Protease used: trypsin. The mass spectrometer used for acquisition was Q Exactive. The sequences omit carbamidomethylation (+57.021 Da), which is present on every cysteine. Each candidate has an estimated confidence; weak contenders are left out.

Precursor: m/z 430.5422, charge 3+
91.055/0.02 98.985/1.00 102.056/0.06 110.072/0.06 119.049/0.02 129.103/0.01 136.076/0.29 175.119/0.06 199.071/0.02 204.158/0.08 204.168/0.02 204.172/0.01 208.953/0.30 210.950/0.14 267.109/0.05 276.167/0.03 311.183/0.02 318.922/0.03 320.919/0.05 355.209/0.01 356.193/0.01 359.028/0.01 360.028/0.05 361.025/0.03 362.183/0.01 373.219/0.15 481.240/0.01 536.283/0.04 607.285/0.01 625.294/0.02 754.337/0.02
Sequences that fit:
1. HELTGSEYPTR (0.99)
Precursor error: -0.0 ppm; Share of listed intensity explained: 31%; Bonds covered: 7 of 10; Neutral mass: 1288.605 Da; Order taken from the database: H1-E2, L3-T4, G5-S6
Identified fragments: imm E at 102.056; imm H at 110.072; imm Y at 136.076; y1 at 175.119; b2 at 267.109; y2 at 276.167; y3-18 at 355.209; y3-17 at 356.193; b3-18 at 362.183; y3 at 373.219; b4 at 481.240; y4 at 536.283; b6-18 at 607.285; b6 at 625.294; b7 at 754.337